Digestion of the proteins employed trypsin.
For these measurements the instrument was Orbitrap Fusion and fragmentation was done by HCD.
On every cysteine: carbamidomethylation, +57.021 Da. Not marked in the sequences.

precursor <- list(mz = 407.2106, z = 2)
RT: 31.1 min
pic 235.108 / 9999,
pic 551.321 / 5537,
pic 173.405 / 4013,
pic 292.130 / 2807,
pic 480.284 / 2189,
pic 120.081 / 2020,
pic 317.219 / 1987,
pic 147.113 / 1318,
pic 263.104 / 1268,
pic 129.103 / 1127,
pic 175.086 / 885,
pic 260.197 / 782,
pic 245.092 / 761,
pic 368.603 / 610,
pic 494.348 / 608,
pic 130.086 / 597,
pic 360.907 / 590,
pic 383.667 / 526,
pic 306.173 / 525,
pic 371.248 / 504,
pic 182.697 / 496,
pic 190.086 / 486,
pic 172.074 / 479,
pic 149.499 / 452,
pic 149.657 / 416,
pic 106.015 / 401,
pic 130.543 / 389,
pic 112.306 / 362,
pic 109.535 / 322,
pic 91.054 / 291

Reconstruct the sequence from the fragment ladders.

Since the precursor at m/z 407.2106 has charge 2+, its neutral mass is 812.407 Da.

The y-ion series, read from the C-terminus, with a start of 19.018 (water plus a proton):
y1 147.113: +128.095 = K
y2 260.197: +113.084 = L/I
y3 317.219: +57.022 = G
y4 480.284: +163.065 = Y
y5 551.321: +71.037 = A
Beyond the last y ion, up to the whole peptide (MH+): 262.09 = a gap consistent with D + F, or M + M

So far the sequence reads <gap 262.09>AYGLK, with masses in place of the unread parts. L is written for L/I.

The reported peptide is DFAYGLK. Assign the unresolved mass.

262.09 Da is DF, whose residues add up to 262.095.
Its calculated mass is 812.407 Da, and the precursor gives 812.407.

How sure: 99%
Marked peaks: 235.108 is a2, 551.321 is y5, 292.130 is AYG internal, 480.284 is y4, 120.081 is imm F, 317.219 is y3, 147.113 is y1, 263.104 is b2, 129.103 is y1-18, 260.197 is y2, 245.092 is b2-18, 130.086 is y1-17